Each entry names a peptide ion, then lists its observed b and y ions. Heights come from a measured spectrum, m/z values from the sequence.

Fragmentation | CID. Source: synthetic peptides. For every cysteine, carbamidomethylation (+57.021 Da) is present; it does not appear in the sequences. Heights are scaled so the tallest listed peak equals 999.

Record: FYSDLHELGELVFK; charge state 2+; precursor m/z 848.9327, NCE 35
294.181	224	y2
311.139	60	b2
393.250	104	y3
398.171	45	b3
506.334	224	y4
513.198	104	b4
531.748	30	b9^2+
536.295	134	y9^2+
592.837	104	y10^2+
596.269	60	b10^2+
626.282	89	b5
635.376	89	y5
650.351	134	y11^2+
652.812	89	b11^2+
692.398	447	y6
693.867	671	y12^2+
702.346	104	b12^2+
763.341	373	b6
775.398	253	y13^2+
805.482	522	y7
892.384	388	b7
934.524	611	y8
1005.468	313	b8
1062.489	75	b9
1071.583	999	y9
1184.667	253	y10
1191.532	298	b10
1299.694	75	y11
1304.616	253	b11
1386.726	239	y12
1403.684	492	b12
1550.753	164	b13

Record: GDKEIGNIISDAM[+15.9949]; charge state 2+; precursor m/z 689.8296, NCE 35
237.090	143	y2
301.151	57	b3
352.117	86	y3
357.674	29	b7^2+
430.193	143	b4
439.149	571	y4
543.277	457	b5
552.233	571	y5
600.299	342	b6
603.805	86	y11^2+
607.307	86	b12^2+
661.319	999	y12^2+
665.317	314	y6
714.342	143	b7
779.360	114	y7
827.426	514	b8
836.382	457	y8
940.510	828	b9
949.466	171	y9
1027.542	171	b10
1078.509	57	y10
1142.569	228	b11
1213.606	314	b12

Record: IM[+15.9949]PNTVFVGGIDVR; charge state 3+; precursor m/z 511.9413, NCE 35
261.127	25	b2
274.187	101	y2
308.674	51	y6^2+
358.180	392	b3
389.214	164	y3
431.743	367	y8^2+
472.222	25	b4
481.277	25	y9^2+
502.298	177	y4
559.320	569	y5
573.270	89	b5
616.341	999	y6
637.349	25	y12^2+
672.339	63	b6
710.866	13	y13^2+
715.410	126	y7
819.407	51	b7
862.478	139	y8

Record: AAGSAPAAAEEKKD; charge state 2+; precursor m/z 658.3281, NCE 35
200.103	10	b3
262.140	50	y2
287.135	20	b4
358.172	100	b5
390.235	80	y3
455.225	40	b6
479.746	160	y9^2+
515.264	120	y10^2+
519.277	110	y4
526.262	40	b7
527.762	40	b12^2+
558.780	140	y11^2+
587.291	500	y12^2+
591.809	490	b13^2+
597.299	70	b8
622.810	170	y13^2+
648.320	40	y5
668.336	40	b9
719.357	150	y6
790.394	70	y7
797.379	60	b10
861.431	100	y8
926.421	70	b11
958.484	999	y9
1029.521	70	y10
1054.516	70	b12
1173.575	40	y12

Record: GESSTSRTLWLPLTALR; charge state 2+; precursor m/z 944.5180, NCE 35
460.288	10	y4
609.809	10	b11^2+
658.336	20	b12^2+
670.425	260	y6
705.316	60	b7
713.930	50	y12^2+
764.454	30	y13^2+
765.402	10	b14^2+
783.509	150	y7
800.920	10	b15^2+
806.364	20	b8
807.970	30	y14^2+
851.486	999	y15^2+
916.007	30	y16^2+
919.448	50	b9
969.588	160	y8
1082.672	100	y9
1105.527	90	b10
1183.720	200	y10
1218.611	260	b11
1428.748	50	b13
1529.796	20	b14
1600.833	40	b15
1713.917	90	b16

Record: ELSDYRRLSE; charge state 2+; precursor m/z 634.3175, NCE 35
235.092	37	y2
330.166	12	b3
348.177	136	y3
412.225	999	y6^2+
445.193	12	b4
460.733	62	b7^2+
469.738	49	y7^2+
504.278	99	y4
513.254	49	y8^2+
517.275	49	b8^2+
560.791	345	b9^2+
569.796	765	y9^2+
608.256	49	b5
764.357	25	b6
823.442	25	y6
1120.575	25	b9

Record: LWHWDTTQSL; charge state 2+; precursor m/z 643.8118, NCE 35
219.134	302	y2
300.171	46	b2
347.193	105	y3
437.230	151	b3
448.240	105	y4
470.719	58	b7^2+
494.230	58	y8^2+
534.749	337	b8^2+
549.288	128	y5
578.265	767	b9^2+
587.270	105	y9^2+
623.309	209	b4
664.315	46	y6
738.336	197	b5
839.383	244	b6
850.394	139	y7
940.431	267	b7
987.453	58	y8
1068.490	999	b8
1155.522	70	b9
1173.532	35	y9

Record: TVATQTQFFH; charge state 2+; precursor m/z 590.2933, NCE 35
201.123	250	b2
272.160	140	b3
303.145	60	y2
373.208	70	b4
404.193	40	y6^2+
450.214	320	y3
454.717	50	y7^2+
490.235	519	y8^2+
501.267	90	b5
539.769	40	y9^2+
578.272	130	y4
602.314	20	b6
679.320	300	y5
730.373	100	b7
807.378	210	y6
877.441	40	b8
908.426	350	y7
979.463	999	y8
1024.510	50	b9

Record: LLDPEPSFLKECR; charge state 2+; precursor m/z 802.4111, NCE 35
335.150	50	y2
342.202	20	b3
464.192	20	y3
518.766	170	y8^2+
568.298	30	b5
583.287	20	y9^2+
592.287	30	y4
631.814	999	y10^2+
689.327	130	y11^2+
705.371	20	y5
745.869	20	y12^2+
852.440	10	y6
939.472	10	y7
1036.524	200	y8
1165.567	40	y9
1262.620	50	y10
1269.672	20	b11
1377.647	20	y11

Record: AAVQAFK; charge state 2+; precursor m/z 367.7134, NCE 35
143.081	260	b2
147.113	80	y1
242.150	130	b3
294.181	130	y2
296.676	549	y5^2+
332.195	50	y6^2+
441.246	80	b5
493.277	470	y4
588.314	70	b6
592.345	999	y5
663.382	60	y6